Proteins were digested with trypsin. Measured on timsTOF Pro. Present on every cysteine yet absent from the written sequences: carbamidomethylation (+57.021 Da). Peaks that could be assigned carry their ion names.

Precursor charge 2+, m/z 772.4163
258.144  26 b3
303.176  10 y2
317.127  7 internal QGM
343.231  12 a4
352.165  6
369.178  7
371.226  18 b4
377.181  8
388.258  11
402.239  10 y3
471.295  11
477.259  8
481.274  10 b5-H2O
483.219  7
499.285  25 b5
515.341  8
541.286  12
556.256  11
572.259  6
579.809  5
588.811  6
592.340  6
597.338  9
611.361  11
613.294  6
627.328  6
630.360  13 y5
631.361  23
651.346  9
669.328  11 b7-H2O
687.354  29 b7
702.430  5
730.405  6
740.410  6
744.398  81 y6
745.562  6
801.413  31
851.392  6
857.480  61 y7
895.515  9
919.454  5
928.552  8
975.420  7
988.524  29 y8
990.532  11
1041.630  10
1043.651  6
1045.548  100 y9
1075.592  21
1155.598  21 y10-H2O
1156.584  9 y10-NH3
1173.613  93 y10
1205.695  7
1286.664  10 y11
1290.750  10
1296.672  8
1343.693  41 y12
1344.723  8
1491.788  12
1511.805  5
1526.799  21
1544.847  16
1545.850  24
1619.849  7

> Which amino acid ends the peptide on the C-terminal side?
R = arginine.

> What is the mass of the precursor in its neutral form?
Using (m/z − 1.00728) × 2, the mass is 1542.818 Da.

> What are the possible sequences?
SLGLQGMINDLVQR
Est. probability: 99%
Could also be: n/a

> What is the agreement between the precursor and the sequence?
Theoretical m/z 772.4167; mass error -0.5 ppm.

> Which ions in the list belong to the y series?
y2, y3, y5, y6, y7, y8, y9, y10, y11 and y12.

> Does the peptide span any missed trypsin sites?
The peptide contains none.